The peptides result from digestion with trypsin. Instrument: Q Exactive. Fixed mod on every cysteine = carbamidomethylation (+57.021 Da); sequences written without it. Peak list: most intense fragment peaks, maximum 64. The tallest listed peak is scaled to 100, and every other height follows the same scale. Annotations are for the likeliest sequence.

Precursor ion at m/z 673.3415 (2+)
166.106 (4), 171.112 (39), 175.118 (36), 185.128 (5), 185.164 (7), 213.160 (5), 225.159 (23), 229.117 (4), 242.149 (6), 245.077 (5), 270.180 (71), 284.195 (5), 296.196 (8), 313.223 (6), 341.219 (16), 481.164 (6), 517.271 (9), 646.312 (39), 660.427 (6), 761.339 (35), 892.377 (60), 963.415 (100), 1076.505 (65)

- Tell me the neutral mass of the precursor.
  (m/z − 1.00728) × 2 = 1344.668 Da.

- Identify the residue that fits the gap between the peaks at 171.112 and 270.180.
  The gap amounts to 99.068; the matching residue is valine (V) at residue mass 99.068.

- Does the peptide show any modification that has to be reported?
  No modification to report.

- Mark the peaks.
  m/z 175.118: y1+
m/z 517.271: y4+
m/z 646.312: y5+
m/z 761.339: y6+
m/z 892.377: y7+
m/z 963.415: y8+
m/z 1076.505: y9+
m/z 171.112: b2+
m/z 270.180: b3+
m/z 185.128: internal LA
m/z 185.164: internal LV-CO
m/z 213.160: internal LV
m/z 245.077: internal DE
m/z 284.195: internal VLA

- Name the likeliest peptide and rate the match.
  1. GLVLAMDELNDR: 99%